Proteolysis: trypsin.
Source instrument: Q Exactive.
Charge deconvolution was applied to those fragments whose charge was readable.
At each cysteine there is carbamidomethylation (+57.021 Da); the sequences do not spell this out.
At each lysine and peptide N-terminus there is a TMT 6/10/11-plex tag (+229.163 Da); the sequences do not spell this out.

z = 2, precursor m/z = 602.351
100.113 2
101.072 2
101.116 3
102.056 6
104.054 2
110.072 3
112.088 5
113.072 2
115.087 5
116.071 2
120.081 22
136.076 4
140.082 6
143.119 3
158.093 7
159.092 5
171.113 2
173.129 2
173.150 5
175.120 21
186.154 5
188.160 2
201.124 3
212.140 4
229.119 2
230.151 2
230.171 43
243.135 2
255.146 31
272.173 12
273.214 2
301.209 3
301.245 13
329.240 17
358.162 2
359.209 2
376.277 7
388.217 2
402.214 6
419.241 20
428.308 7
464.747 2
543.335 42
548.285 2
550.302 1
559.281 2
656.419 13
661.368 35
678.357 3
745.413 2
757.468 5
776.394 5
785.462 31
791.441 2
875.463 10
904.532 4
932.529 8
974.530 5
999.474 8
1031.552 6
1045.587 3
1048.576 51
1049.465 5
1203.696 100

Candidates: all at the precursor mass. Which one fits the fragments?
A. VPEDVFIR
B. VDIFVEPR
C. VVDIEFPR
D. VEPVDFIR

C fits best. How many b and y ions match? 3 for A, 5 for B, 13 for C and 4 for D.

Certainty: 99%
Fragment annotation: imm. E (102.056), imm. R-NH3 (112.088), imm. F (120.081), y1-NH3 (158.093), y1 (175.120), internal DI-CO (201.124), internal DI (229.119), intact tag (230.171), internal IE (243.135), y2-NH3 (255.146), y2 (272.173), a1 (301.245), b1 (329.240), internal DIE (358.162), y3-NH3 (402.214), y3 (419.241), b2 (428.308), b3 (543.335), y4 (548.285), b4 (656.419), y5 (661.368), a5 (757.468), y6 (776.394), b5 (785.462), y7 (875.463), a6 (904.532), b6 (932.529), p (1203.696)